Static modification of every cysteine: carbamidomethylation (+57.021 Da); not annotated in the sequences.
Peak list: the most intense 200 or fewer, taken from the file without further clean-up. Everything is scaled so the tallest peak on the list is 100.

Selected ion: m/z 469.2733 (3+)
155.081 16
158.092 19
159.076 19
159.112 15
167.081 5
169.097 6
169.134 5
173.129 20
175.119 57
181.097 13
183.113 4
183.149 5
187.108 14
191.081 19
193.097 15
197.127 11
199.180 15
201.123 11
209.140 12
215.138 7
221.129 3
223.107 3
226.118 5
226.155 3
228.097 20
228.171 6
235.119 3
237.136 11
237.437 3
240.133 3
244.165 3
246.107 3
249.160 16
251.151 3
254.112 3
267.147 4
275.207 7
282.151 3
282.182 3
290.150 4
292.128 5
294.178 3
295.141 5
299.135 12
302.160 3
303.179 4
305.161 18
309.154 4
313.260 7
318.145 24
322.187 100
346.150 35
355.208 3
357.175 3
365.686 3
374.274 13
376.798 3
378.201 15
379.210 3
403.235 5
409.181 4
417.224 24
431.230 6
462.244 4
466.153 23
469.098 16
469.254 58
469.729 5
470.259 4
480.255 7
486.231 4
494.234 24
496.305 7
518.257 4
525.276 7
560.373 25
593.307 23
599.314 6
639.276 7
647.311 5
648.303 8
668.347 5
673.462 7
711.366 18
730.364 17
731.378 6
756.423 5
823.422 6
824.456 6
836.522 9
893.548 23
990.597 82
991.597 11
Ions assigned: y2 = 275.207 | y3 = 374.274 | y5 = 560.373 | y6 = 673.462 | y7 = 836.522 | y8 = 893.548 | y9 = 990.597 | b2 = 187.108 | b2-H2O = 169.097 | b3-H2O = 240.133 | a2 = 159.112 | y9+i = 991.597
Possible sequences:
* VSASAPGYLSVVKK - 0.99
Backbone bonds with an ion: 8 of 13; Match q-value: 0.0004

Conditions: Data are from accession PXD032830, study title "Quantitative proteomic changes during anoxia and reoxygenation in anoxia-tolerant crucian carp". Sample details: organism: Carassius carassius. Protease: trypsin. Tandem mass spectra were obtained on Q Exactive.